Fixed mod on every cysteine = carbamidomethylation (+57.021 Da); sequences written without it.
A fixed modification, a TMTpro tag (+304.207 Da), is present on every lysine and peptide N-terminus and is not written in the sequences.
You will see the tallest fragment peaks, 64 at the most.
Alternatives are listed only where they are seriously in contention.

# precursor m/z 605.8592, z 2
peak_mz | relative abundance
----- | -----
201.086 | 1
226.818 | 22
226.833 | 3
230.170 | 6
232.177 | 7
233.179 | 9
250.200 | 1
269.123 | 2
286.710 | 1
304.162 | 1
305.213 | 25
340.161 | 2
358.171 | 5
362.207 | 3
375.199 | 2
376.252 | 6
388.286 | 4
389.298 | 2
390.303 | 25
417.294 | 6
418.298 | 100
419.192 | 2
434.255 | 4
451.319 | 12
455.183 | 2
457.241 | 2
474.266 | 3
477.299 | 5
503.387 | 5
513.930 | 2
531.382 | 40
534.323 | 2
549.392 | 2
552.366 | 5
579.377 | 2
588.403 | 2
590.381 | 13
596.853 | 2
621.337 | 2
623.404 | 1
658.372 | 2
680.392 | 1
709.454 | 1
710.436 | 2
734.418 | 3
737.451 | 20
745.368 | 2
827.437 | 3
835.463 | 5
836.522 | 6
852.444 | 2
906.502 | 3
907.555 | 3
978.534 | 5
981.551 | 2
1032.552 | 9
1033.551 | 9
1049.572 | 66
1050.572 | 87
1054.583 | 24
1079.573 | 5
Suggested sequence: ATLFVAER
Probability: 0.90
Modified residues: only the fixed ones; Chemical formula: C49[13C]7H92N12[15N]2O15; Precursor error: -0.3 ppm; Intensity explained: 17%; Backbone bonds with an ion: 6 of 7; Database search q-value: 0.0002; Observed mass: 1209.704 Da; Stretches of unproven order: E7-R8
Matched peaks:
ion	m/z
whole tag	305.213
b4	737.451
b3	590.381
b5	836.522
b1	376.252
y7	835.463
b2	477.299
y3-NH3	358.171
b6	907.555
y6	734.418
y4	474.266
y4-NH3	457.241
y3	375.199
precursor-H2O^2	596.853
y5	621.337
y2	304.162
a4	709.454

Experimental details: The proteins had been digested by trypsin. Data were collected on Orbitrap Fusion Lumos.